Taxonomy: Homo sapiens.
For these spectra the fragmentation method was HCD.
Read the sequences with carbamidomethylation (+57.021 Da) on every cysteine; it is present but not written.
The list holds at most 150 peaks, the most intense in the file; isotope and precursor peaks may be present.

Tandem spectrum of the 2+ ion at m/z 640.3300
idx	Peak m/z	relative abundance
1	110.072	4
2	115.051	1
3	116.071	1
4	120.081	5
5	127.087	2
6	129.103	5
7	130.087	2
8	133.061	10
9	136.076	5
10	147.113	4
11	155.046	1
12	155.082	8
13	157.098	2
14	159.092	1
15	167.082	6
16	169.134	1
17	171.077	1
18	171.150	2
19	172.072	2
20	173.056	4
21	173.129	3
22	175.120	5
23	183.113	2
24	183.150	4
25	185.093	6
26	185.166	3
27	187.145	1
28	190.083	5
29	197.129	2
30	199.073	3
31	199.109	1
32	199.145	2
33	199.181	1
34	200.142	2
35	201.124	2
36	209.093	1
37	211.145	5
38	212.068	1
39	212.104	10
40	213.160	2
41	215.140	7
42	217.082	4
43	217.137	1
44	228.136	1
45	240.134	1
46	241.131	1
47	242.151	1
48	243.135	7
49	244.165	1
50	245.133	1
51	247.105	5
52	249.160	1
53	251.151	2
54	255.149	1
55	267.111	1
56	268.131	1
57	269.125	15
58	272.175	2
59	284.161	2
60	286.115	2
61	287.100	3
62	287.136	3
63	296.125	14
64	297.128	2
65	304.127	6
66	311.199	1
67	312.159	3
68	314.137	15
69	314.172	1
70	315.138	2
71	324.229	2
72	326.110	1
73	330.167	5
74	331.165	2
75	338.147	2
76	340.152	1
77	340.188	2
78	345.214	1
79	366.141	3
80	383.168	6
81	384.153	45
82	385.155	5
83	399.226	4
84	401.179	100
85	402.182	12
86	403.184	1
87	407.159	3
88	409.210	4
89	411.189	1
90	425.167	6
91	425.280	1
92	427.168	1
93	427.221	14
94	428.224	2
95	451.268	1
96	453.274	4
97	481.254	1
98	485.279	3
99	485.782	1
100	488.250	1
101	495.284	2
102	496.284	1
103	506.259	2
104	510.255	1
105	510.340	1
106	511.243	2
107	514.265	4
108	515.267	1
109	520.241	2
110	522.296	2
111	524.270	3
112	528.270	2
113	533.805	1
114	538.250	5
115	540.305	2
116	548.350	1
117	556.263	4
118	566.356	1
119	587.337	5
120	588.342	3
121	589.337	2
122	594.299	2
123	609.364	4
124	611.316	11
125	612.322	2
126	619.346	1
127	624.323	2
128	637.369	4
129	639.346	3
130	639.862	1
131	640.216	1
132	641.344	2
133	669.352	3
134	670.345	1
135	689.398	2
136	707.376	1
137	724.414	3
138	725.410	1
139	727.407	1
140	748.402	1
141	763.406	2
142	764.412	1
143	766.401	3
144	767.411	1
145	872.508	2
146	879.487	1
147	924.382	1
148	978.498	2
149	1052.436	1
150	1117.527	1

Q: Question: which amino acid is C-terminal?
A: N, asparagine.

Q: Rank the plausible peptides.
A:
1) IEPSELPLPGGGN	0.99

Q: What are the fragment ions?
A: 115.051: y_1-H2O, 127.087: PG-CO internal, 133.061: y_1, 155.082: PG internal, 157.098: PS-CO internal, 167.082: PS-H2O internal, 172.072: y_2-H2O, 173.056: y_2-NH3, 183.150: LP-CO internal, 185.093: PS internal, 190.083: y_2, 199.073: SE-H2O internal, 211.145: LP internal, 212.104: PGG internal, 215.140: a_2, 217.082: SE internal, 243.135: b_2, 247.105: y_3, 269.125: PGGG internal, 286.115: y_4-H2O, 287.100: y_4-NH3, 296.125: EPS-H2O internal, 297.128: EPS-H2O internal M+1, 304.127: y_4, 312.159: SEL-H2O internal, 314.137: EPS internal, 315.138: EPS internal M+1, 324.229: LPL internal, 330.167: SEL internal, 340.188: b_3, 384.153: y_5-NH3, 385.155: y_5-NH3 M+1, 399.226: a_4, 401.179: y_5, 402.182: y_5 M+1, 403.184: y_5 M+2, 409.210: b_4-H2O, 427.221: b_4, 428.224: b_4 M+1, 453.274: ELPL internal, 514.265: y_6, 515.267: y_6 M+1, 524.270: PSELP internal, 528.270: a_5, 538.250: b_5-H2O, 556.263: b_5, 611.316: y_7, 612.322: y_7 M+1, 669.352: b_6, 707.376: y_8-NH3, 766.401: b_7, 767.411: b_7 M+1, 879.487: b_8

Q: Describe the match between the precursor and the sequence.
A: Calculation gives m/z 640.3301, hence an error of -0.1 ppm.